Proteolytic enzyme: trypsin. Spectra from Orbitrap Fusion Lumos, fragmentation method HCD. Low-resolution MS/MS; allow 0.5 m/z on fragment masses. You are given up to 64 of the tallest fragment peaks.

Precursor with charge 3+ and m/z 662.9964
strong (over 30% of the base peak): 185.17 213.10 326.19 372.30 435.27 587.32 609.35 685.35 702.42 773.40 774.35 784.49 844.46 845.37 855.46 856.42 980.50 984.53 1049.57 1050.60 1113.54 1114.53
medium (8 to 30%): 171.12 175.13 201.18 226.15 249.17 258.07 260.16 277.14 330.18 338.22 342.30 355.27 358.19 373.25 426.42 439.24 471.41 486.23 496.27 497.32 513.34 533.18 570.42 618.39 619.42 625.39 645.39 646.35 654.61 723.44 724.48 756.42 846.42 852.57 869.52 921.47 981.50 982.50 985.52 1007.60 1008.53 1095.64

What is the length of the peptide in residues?
Residues: 18.

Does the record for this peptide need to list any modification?
None.

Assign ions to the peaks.
185.17 [a2] | 773.40 [y7] | 372.30 [y3] | 844.46 [y8] | 774.35 [y7 isotope] | 213.10 [b2] | 702.42 [y6] | 980.50 [b9] | 326.19 [b3] | 685.35 [y6-NH3] | 587.32 [y5] | 609.35 [b6] | 845.37 [y8 isotope] | 852.57 [b8] | 981.50 [b9 isotope] | 1007.60 [y9] | 723.44 [b7] | 439.24 [b4] | 496.27 [b5] | 373.25 [y3 isotope] | 486.23 [y4]

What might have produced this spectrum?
{"DPILGLNEQYAADTNPQK": 0.99}

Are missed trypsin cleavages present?
Missed cleavages: none.

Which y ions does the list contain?
y3, y4, y5, y6, y7, y8 and y9.

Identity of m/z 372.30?
mz=372.30; ion=y3; description=the last 3 residues (PQK), charge 1+

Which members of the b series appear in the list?
b2, b3, b4, b5, b6, b7, b8 and b9.